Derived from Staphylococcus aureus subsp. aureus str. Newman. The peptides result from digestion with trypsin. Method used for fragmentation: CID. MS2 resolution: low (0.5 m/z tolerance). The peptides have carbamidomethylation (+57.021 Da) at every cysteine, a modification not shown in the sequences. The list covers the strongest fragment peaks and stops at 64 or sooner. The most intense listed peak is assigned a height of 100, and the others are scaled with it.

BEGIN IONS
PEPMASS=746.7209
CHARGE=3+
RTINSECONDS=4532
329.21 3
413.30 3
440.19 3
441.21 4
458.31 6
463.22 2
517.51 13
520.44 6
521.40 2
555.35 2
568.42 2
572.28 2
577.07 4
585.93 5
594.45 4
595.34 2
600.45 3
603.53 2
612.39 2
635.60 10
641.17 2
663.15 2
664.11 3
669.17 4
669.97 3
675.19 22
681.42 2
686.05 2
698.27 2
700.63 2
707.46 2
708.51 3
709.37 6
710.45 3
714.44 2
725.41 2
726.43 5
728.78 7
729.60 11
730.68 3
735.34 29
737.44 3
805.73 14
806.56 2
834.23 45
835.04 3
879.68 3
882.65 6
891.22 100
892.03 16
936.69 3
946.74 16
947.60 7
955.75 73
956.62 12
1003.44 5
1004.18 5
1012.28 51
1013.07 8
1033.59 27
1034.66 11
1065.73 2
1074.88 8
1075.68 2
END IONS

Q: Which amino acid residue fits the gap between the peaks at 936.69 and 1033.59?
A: Observed 96.90, residue mass 97.05, matched to proline (P).

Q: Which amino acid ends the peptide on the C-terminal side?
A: R (arginine).

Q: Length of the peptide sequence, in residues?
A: It contains 21 residues.

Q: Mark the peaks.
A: 568.42 y5; 681.42 y6; 936.69 y9; 1033.59 y10; 517.51 y10²⁺; 585.93 y11²⁺; 635.60 y12²⁺; 805.73 y15²⁺; 834.23 y16²⁺; 891.22 y17²⁺; 955.75 y18²⁺; 1012.28 y19²⁺; 675.19 y19³⁺; 329.21 b3; 458.31 b4; 572.28 b5; 603.53 b11²⁺; 946.74 y18-H2O²⁺; 441.21 b4-NH3; 725.41 b7-H2O; 1034.66 y10 M+1

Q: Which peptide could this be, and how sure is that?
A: TNLENGNPEVHPGPTLLNVGR[+10.0083] (0.99)

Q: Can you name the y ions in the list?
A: y5, y6, y9, y10, y11, y12, y15, y16, y17, y18 and y19.